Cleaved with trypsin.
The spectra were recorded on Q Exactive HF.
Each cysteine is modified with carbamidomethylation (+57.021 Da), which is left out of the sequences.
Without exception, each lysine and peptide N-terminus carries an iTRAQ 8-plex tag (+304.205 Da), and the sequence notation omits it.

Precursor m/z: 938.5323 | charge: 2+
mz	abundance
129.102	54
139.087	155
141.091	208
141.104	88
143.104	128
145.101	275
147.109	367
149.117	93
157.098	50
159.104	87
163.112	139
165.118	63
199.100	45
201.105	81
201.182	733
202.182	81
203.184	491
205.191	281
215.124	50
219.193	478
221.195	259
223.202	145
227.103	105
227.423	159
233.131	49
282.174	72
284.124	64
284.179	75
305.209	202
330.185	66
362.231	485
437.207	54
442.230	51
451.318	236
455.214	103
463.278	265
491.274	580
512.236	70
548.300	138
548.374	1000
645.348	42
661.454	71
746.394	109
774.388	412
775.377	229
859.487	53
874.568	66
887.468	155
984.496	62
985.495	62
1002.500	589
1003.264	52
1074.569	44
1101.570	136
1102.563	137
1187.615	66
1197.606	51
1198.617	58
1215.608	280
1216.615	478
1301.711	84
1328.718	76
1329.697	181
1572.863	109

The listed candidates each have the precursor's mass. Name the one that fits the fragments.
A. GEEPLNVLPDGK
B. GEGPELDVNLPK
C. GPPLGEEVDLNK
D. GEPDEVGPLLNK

B, that is, GEGPELDVNLPK.

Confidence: very strong, 99%
Identified fragments:
  451.32 y1
  548.37 y2
  661.45 y3
  874.57 y5
  362.23 b1
  491.27 b2
  548.30 b3
  645.35 b4
  774.39 b5
  887.47 b6
  1002.50 b7
  1101.57 b8
  1215.61 b9
  1328.72 b10
  984.50 b7-H2O
  1197.61 b9-H2O
  463.28 a2
  746.39 a5
  1187.62 a9
  284.12 int EGP
  442.23 int LDVN
  455.21 int PELD
  985.50 b7-H2O isotope
  1198.62 b9-H2O isotope